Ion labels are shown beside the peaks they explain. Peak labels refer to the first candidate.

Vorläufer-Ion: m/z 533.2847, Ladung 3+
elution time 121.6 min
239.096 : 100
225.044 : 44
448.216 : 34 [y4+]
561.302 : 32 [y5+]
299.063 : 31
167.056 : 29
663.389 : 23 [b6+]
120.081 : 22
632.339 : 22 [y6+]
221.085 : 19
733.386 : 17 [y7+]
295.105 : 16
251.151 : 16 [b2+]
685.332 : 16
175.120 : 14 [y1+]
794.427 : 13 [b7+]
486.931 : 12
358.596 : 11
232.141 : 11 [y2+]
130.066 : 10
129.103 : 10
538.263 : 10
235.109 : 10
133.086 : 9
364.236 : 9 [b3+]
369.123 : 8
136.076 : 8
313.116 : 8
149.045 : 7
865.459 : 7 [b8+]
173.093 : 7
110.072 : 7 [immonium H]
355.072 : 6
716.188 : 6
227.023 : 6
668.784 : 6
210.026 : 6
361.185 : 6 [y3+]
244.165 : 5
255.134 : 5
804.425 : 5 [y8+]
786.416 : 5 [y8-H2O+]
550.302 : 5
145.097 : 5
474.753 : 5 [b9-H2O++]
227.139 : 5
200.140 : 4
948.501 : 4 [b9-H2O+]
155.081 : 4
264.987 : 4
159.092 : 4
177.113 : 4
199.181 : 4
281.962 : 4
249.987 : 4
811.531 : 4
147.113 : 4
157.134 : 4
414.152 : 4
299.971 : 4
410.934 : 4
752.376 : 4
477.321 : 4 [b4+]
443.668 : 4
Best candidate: LHILGEMATALSEGR
Confidence in the match: confident
Modifications: none
Calculated monoisotopic mass: 1596.8294 Da
Matched intensity: 31%
Backbone bonds with an ion: 12 of 14
Precursor neutral mass: 1596.832 Da

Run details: Peptides were produced with trypsin as the protease. Note that the instrument was Q Exactive.